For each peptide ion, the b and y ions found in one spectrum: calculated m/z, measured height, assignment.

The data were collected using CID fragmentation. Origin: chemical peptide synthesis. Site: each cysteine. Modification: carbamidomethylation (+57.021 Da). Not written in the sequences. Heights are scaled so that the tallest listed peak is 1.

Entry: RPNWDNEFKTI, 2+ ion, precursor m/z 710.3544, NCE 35
BEGIN PEAKS
233.150:0.050 <y(2)+>
254.161:0.047 <b(2)+>
319.181:0.001 <y(5)++>
335.159:0.001 <b(5)++>
361.245:0.063 <y(3)+>
368.204:0.014 <b(3)+>
376.203:0.003 <y(6)++>
392.180:0.006 <b(6)++>
456.702:0.032 <b(7)++>
508.313:0.094 <y(4)+>
526.756:0.009 <y(8)++>
530.236:0.041 <b(8)++>
554.283:0.031 <b(4)+>
594.283:0.249 <b(9)++>
637.356:0.015 <y(5)+>
644.807:1.000 <b(10)++>
669.310:0.247 <b(5)+>
751.398:0.130 <y(6)+>
783.353:0.049 <b(6)+>
866.425:0.011 <y(7)+>
912.396:0.426 <b(7)+>
1052.505:0.007 <y(8)+>
1059.464:0.779 <b(8)+>
1166.548:0.029 <y(9)+>
1187.559:0.382 <b(9)+>
1263.600:0.004 <y(10)+>
1288.607:0.001 <b(10)+>
END PEAKS

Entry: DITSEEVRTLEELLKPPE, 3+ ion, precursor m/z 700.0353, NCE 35
BEGIN PEAKS
229.118:0.005 <b(2)+>
245.113:0.054 <y(2)+>
292.176:0.001 <y(5)++>
330.166:0.005 <b(3)+>
342.166:0.358 <y(3)+>
348.718:0.003 <y(6)++>
413.239:0.004 <y(7)++>
417.198:0.001 <b(4)+>
465.730:0.002 <b(8)++>
470.261:0.275 <y(4)+>
477.761:0.006 <y(8)++>
516.254:0.017 <b(9)++>
534.303:0.002 <y(9)++>
546.241:0.006 <b(5)+>
572.796:0.018 <b(10)++>
583.345:0.210 <y(5)+>
637.317:0.045 <b(11)++>
662.877:0.019 <y(11)++>
675.283:0.009 <b(6)+>
701.838:0.025 <b(12)++>
712.411:0.010 <y(12)++>
758.380:0.634 <b(13)++>
774.352:0.016 <b(7)+>
776.933:0.010 <y(13)++>
814.923:1.000 <b(14)++>
825.472:0.035 <y(7)+>
841.454:0.010 <y(14)++>
878.970:0.331 <b(15)++>
884.970:0.026 <y(15)++>
927.496:0.042 <b(16)++>
930.453:0.019 <b(8)+>
935.494:0.080 <y(16)++>
954.514:0.048 <y(8)+>
976.023:0.003 <b(17)++>
1031.500:0.015 <b(9)+>
1067.598:0.001 <y(9)+>
1144.584:0.032 <b(10)+>
1168.646:0.001 <y(10)+>
1273.627:0.012 <b(11)+>
1402.670:0.019 <b(12)+>
1515.754:0.013 <b(13)+>
1628.838:0.016 <b(14)+>
1756.933:0.001 <b(15)+>
END PEAKS

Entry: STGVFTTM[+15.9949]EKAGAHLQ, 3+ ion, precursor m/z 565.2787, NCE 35
BEGIN PEAKS
189.087:0.033 <b(2)+>
199.113:0.001 <y(3)++>
246.108:0.021 <b(3)+>
260.160:0.006 <y(2)+>
263.143:0.001 <y(5)++>
298.661:0.002 <y(6)++>
345.177:0.082 <b(4)+>
362.709:0.004 <y(7)++>
397.219:0.006 <y(3)+>
427.230:0.004 <y(8)++>
492.245:0.040 <b(5)+>
500.748:0.027 <y(9)++>
525.278:0.020 <y(5)+>
549.760:0.034 <b(10)++>
551.271:0.074 <y(10)++>
585.279:0.006 <b(11)++>
593.293:0.013 <b(6)+>
596.315:0.018 <y(6)+>
601.795:0.174 <y(11)++>
649.308:0.002 <b(13)++>
675.330:1.000 <y(12)++>
694.341:0.003 <b(7)+>
717.838:0.014 <b(14)++>
724.410:0.003 <y(7)+>
724.864:0.095 <y(13)++>
753.375:0.909 <y(14)++>
774.380:0.030 <b(15)++>
803.898:0.005 <y(15)++>
841.376:0.001 <b(8)+>
853.453:0.002 <y(8)+>
970.419:0.002 <b(9)+>
1000.488:0.001 <y(9)+>
1101.536:0.001 <y(10)+>
1349.652:0.001 <y(12)+>
END PEAKS

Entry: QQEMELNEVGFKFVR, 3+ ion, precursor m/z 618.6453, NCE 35
BEGIN PEAKS
175.119:0.001 <y(1)+>
211.132:0.004 <y(3)++>
257.124:0.014 <b(2)+>
274.187:0.010 <y(2)+>
275.179:0.004 <y(4)++>
377.224:0.150 <y(6)++>
386.167:0.005 <b(3)+>
421.256:0.055 <y(3)+>
426.758:0.244 <y(7)++>
491.279:0.078 <y(8)++>
517.208:0.008 <b(4)+>
548.301:0.282 <y(9)++>
604.843:0.981 <y(10)++>
646.250:0.007 <b(5)+>
669.364:1.000 <y(11)++>
696.419:0.035 <y(5)+>
717.340:0.018 <b(12)++>
734.884:0.576 <y(12)++>
753.441:0.106 <y(6)+>
759.334:0.013 <b(6)+>
790.874:0.101 <b(13)++>
799.406:0.606 <y(13)++>
840.409:0.012 <b(14)++>
852.509:0.022 <y(7)+>
863.435:0.006 <y(14)++>
873.377:0.002 <b(7)+>
981.552:0.006 <y(8)+>
1002.420:0.011 <b(8)+>
1095.595:0.001 <y(9)+>
1158.510:0.002 <b(10)+>
1208.679:0.001 <y(10)+>
1305.578:0.002 <b(11)+>
END PEAKS

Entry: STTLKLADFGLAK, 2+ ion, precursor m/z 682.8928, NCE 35
BEGIN PEAKS
218.150:0.032 <y(2)+>
290.135:0.029 <b(3)+>
331.234:0.017 <y(3)+>
358.221:0.009 <b(7)++>
361.198:0.018 <y(7)++>
388.255:0.047 <y(4)+>
403.219:0.059 <b(4)+>
417.740:0.003 <y(8)++>
481.787:0.082 <y(9)++>
489.269:0.010 <b(9)++>
531.314:0.039 <b(5)+>
535.324:1.000 <y(5)+>
538.329:0.078 <y(10)++>
574.322:0.039 <b(11)++>
588.853:0.194 <y(11)++>
639.377:0.082 <y(12)++>
644.398:0.249 <b(6)+>
650.351:0.294 <y(6)+>
715.435:0.088 <b(7)+>
721.388:0.337 <y(7)+>
830.462:0.698 <b(8)+>
834.472:0.693 <y(8)+>
962.567:0.259 <y(9)+>
977.530:0.038 <b(9)+>
1034.552:0.049 <b(10)+>
1075.651:0.081 <y(10)+>
1147.636:0.065 <b(11)+>
1176.699:0.032 <y(11)+>
1218.673:0.090 <b(12)+>
END PEAKS

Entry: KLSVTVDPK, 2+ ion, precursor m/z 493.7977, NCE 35
BEGIN PEAKS
147.113:0.013 <y(1)+>
229.634:0.001 <y(4)++>
242.186:0.007 <b(2)+>
244.166:0.598 <y(2)+>
265.171:0.001 <b(5)++>
280.158:0.001 <y(5)++>
329.218:0.002 <b(3)+>
359.193:0.003 <y(3)+>
372.219:0.001 <b(7)++>
373.208:0.001 <y(7)++>
420.745:0.001 <b(8)++>
428.287:0.006 <b(4)+>
429.750:0.002 <y(8)++>
458.261:0.003 <y(4)+>
529.334:0.002 <b(5)+>
559.309:0.008 <y(5)+>
628.403:0.006 <b(6)+>
658.377:0.005 <y(6)+>
743.430:1.000 <b(7)+>
745.409:0.050 <y(7)+>
840.483:0.002 <b(8)+>
858.493:0.052 <y(8)+>
END PEAKS

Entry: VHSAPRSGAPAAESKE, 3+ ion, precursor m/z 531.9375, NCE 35
BEGIN PEAKS
148.060:0.001 <y(1)+>
182.097:0.001 <y(3)++>
198.106:0.009 <b(4)++>
237.135:0.289 <b(2)+>
276.155:0.032 <y(2)+>
282.137:0.001 <y(5)++>
317.656:0.001 <y(6)++>
324.167:0.034 <b(3)+>
363.187:0.088 <y(3)+>
366.182:0.037 <y(7)++>
368.198:0.002 <b(7)++>
395.204:0.010 <b(4)+>
401.701:0.002 <y(8)++>
430.211:0.001 <y(9)++>
432.228:0.025 <b(9)++>
480.754:0.012 <b(10)++>
492.230:0.013 <y(4)+>
492.257:0.013 <b(5)+>
516.273:0.040 <b(11)++>
551.778:0.051 <y(11)++>
551.791:0.051 <b(12)++>
563.267:0.015 <y(5)+>
600.304:0.049 <y(12)++>
616.313:0.128 <b(13)++>
634.304:0.010 <y(6)+>
635.823:0.229 <y(13)++>
648.358:0.001 <b(6)+>
659.829:0.159 <b(14)++>
679.339:1.000 <y(14)++>
723.876:0.073 <b(15)++>
731.357:0.029 <y(7)+>
735.390:0.002 <b(7)+>
747.868:0.026 <y(15)++>
792.411:0.003 <b(8)+>
802.394:0.002 <y(8)+>
859.416:0.003 <y(9)+>
863.448:0.034 <b(9)+>
946.448:0.006 <y(10)+>
960.501:0.001 <b(10)+>
1031.538:0.003 <b(11)+>
1102.549:0.004 <y(11)+>
1102.575:0.004 <b(12)+>
1199.601:0.001 <y(12)+>
1231.618:0.002 <b(13)+>
1318.650:0.001 <b(14)+>
END PEAKS

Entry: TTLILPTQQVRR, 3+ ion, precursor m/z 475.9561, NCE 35
BEGIN PEAKS
166.114:0.001 <y(2)++>
175.119:0.067 <y(1)+>
203.103:0.169 <b(2)+>
316.187:0.043 <b(3)+>
331.220:0.008 <y(2)+>
394.230:0.004 <y(6)++>
429.271:0.074 <b(4)+>
430.288:0.013 <y(3)+>
442.757:0.211 <y(7)++>
499.299:0.389 <y(8)++>
542.355:0.056 <b(5)+>
555.841:0.417 <y(9)++>
558.347:0.004 <y(4)+>
612.383:1.000 <y(10)++>
626.375:0.006 <b(11)++>
639.408:0.017 <b(6)+>
662.907:0.053 <y(11)++>
686.406:0.005 <y(5)+>
740.455:0.001 <b(7)+>
END PEAKS

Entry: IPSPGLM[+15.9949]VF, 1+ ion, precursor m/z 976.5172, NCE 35
BEGIN PEAKS
298.176:0.001 <b(3)+>
395.229:0.005 <b(4)+>
412.190:0.032 <y(3)+>
452.250:0.043 <b(5)+>
525.274:0.010 <y(4)+>
565.334:0.091 <b(6)+>
582.296:0.008 <y(5)+>
679.348:1.000 <y(6)+>
712.370:0.123 <b(7)+>
766.380:0.275 <y(7)+>
811.438:0.333 <b(8)+>
863.433:0.165 <y(8)+>
END PEAKS